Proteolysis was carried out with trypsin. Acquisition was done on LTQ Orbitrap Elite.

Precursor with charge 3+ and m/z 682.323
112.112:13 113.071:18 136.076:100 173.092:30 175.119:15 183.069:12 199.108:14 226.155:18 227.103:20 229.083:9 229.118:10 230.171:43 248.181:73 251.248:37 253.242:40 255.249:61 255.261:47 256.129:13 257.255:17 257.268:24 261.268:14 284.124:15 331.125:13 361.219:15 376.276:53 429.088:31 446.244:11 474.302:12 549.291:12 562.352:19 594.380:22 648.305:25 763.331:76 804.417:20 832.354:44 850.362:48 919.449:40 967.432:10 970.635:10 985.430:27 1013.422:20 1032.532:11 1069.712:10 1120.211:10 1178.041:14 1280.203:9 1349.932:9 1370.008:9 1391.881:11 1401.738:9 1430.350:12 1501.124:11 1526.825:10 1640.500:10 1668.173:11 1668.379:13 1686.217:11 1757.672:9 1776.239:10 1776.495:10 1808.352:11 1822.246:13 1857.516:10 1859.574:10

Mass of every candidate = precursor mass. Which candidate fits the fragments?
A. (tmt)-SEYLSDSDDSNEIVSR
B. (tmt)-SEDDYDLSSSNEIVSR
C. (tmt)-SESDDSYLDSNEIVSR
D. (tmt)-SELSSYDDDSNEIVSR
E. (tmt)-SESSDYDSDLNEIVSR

Candidate C.

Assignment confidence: near certain
Assigned peaks:
175.119	y1
361.219	y3
474.302	y4
804.417	y7
919.449	y8
1032.532	y9
446.244	b2
648.305	b4
763.331	b5
850.362	b6
1013.422	b7
832.354	b6-H2O
985.430	a7
331.125	SNE internal
136.076	imm Y
230.171	whole tag